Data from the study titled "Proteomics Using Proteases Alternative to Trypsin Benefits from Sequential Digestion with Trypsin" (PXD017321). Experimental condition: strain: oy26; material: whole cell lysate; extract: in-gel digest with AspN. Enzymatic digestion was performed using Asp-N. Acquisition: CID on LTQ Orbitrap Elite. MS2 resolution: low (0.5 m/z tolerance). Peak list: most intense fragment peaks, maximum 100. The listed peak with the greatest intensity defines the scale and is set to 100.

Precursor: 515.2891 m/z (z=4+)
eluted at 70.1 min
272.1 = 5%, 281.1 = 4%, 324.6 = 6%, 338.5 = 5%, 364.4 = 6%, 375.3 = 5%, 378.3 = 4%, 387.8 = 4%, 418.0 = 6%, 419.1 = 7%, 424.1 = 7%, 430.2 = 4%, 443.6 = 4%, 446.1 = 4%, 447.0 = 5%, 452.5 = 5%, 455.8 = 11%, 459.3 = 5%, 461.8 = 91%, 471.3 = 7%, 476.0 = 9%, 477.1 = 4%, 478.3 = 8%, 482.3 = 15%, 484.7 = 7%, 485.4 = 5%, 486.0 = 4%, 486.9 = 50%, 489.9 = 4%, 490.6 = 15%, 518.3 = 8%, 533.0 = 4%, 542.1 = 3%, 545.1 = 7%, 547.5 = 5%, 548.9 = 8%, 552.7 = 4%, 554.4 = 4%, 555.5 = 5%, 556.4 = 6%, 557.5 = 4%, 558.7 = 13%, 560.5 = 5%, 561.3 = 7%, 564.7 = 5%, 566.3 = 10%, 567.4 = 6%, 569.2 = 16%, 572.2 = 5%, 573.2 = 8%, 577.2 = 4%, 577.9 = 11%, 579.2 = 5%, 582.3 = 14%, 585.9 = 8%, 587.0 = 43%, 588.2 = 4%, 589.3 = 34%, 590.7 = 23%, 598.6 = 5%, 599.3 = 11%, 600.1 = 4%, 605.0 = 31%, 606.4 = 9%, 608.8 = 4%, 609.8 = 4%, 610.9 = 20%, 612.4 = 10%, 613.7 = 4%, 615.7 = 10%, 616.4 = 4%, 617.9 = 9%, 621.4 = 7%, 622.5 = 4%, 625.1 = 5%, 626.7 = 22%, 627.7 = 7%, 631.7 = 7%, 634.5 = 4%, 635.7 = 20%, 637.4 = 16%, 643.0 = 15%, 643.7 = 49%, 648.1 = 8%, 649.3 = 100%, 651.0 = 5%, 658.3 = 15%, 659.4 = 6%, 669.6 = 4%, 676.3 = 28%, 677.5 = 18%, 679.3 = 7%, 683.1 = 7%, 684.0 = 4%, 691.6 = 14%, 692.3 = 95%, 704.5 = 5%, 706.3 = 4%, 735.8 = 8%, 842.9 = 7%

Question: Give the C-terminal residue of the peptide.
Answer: It is leucine or isoleucine (L/I).

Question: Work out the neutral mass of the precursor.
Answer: The calculation (m/z − 1.00728) × 4 returns 2057.127 Da.

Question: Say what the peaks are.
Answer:
  375.3 y3
  587.0 y10^2
  643.7 y11^2
  692.3 y12^2
  461.8 y12^3
  272.1 b2
  518.3 b4
  589.3 b5
  676.3 b6
  605.0 b16^3
  658.3 b6-H2O
  612.4 b11-H2O^2

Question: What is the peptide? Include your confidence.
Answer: DRVFASPLARKLAEEKDL
ID confidence: 0.99

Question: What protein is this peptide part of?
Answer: Dihydrolipoyllysine-residue acetyltransferase component of pyruvate dehydrogenase complex, mitochondrial (lat1, O59816), residues 184 to 201.

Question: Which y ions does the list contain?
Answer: y3, y10, y11 and y12.